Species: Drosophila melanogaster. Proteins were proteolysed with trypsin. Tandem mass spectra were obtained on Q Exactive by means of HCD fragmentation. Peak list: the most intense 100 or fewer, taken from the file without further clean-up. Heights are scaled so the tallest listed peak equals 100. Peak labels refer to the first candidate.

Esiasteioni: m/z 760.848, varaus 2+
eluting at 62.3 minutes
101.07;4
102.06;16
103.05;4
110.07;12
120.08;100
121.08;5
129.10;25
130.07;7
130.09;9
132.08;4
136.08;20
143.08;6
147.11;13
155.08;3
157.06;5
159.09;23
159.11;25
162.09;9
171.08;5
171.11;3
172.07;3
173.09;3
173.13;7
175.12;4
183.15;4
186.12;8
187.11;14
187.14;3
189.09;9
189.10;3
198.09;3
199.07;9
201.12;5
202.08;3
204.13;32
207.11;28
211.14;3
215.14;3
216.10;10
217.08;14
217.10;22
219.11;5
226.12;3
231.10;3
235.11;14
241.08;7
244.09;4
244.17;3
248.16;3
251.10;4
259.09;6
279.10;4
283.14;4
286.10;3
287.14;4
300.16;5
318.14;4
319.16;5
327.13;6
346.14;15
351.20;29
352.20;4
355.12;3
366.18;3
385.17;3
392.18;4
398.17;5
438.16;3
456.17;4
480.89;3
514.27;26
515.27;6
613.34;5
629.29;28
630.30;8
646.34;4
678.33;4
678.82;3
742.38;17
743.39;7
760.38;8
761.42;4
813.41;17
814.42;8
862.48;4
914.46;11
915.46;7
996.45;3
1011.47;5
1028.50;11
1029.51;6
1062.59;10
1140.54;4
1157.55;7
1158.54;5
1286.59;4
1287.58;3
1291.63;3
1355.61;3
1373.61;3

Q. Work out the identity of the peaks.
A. 147.11 y1 +K, 204.13 y2 +G, 351.20 y3 +F, 514.27 y4 +Y, 629.29 y5 +D, 742.38 y6 +I, 813.41 y7 +A, 914.46 y8 +T, 1028.50 y9 +N, 1157.55 y10 +E, 1286.59 y11 +E, 235.11 b2 +FS, 129.10 y1-H2O, 130.09 y1-NH3, 186.12 y2-H2O, 187.11 y2-NH3, 1011.47 y9-NH3, 1355.61 y12-H2O, 217.10 b2-H2O, 346.14 b3-H2O, 207.11 a2, 155.08 internal TA-H2O, 173.09 internal TA, 189.09 internal SE-CO, 198.09 internal NT-H2O, 199.07 internal SE-H2O, 216.10 internal NT, 217.08 internal SE, 231.10 internal EE-CO, 241.08 internal EE-H2O, 244.09 internal EN, 251.10 internal DY-CO, 259.09 internal EE, 279.10 internal DY, 287.14 internal NTA, 300.16 internal AID, 392.18 internal IDY, 102.06 imm. E, 120.08 imm. F, 136.08 imm. Y, 121.08 imm. F+i, 352.20 y3+i, 515.27 y4+i, 630.30 y5+i, 814.42 y7+i, 915.46 y8+i, 1029.51 y9+i, 1158.54 y10+i, 1287.58 y11+i

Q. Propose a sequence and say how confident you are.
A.
1) FSEENTAIDYFGK | 0.99

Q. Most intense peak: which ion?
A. The ion imm. F gives the peak at m/z 120.08; it corresponds to the immonium ion of phenylalanine.

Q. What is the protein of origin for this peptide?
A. DNA-directed RNA polymerase I subunit RPA2 (Polr1B, P20028), residues 943 to 955.

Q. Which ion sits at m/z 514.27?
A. Peak m/z 514.27 -> y4: the last 4 residues (YFGK), charge 1+.